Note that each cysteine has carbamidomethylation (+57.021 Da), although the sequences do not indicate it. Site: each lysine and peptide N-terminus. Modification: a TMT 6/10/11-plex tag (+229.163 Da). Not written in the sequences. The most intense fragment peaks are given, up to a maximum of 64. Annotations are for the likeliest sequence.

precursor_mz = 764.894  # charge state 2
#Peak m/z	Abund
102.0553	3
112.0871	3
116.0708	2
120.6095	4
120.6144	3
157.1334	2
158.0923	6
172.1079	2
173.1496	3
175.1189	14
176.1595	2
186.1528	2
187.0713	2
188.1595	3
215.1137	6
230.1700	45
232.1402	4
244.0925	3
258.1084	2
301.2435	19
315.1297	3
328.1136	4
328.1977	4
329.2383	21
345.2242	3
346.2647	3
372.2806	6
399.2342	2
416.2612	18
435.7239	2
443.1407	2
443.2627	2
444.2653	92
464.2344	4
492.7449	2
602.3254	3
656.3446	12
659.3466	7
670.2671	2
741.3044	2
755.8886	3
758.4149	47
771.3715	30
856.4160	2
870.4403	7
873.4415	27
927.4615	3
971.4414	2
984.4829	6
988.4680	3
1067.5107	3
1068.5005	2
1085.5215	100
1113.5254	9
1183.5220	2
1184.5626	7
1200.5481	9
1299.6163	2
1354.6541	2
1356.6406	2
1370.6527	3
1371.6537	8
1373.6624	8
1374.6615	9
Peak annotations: 102.0553 imm(E), 112.0871 imm(R-17), 158.0923 y1-17, 175.1189 y1, 187.0713 internal GE, 215.1137 y2-17, 230.1700 whole tag, 232.1402 y2, 244.0925 internal GGE, 258.1084 internal GEA, 301.2435 a1, 315.1297 internal GGEA, 328.1136 internal N(+0.98)PD, 328.1977 y3-17, 329.2383 b1, 345.2242 y3, 399.2342 y4-17, 416.2612 y4, 443.1407 internal N(+0.98)PDD, 444.2653 b2, 602.3254 y6, 656.3446 b4, 659.3466 y7, 755.8886 precursor-18^2+, 758.4149 y8, 771.3715 b5, 856.4160 y9-17, 870.4403 b6, 873.4415 y9, 927.4615 b7, 971.4414 y10-17, 984.4829 b8, 988.4680 y10, 1067.5107 y11-18, 1068.5005 y11-17, 1085.5215 y11, 1113.5254 b9, 1183.5220 y12-17, 1184.5626 b10, 1200.5481 y12
Potential peptides:
#1 VN(+0.98)PDDVGGEALGR (prob. 0.99)
PTMs: deamidation on N2
Formula: C61[13C]4H106N17[15N]O24
Calculated monoisotopic mass: 1527.7732 Da
Bonds covered: 12 of 12
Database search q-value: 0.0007
Neutral mass: 1527.773 Da
Residues whose order the peaks leave open: none

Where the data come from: The sample was obtained from Rattus norvegicus. The digesting enzyme was trypsin. Instrument: Q Exactive; fragmentation: HCD.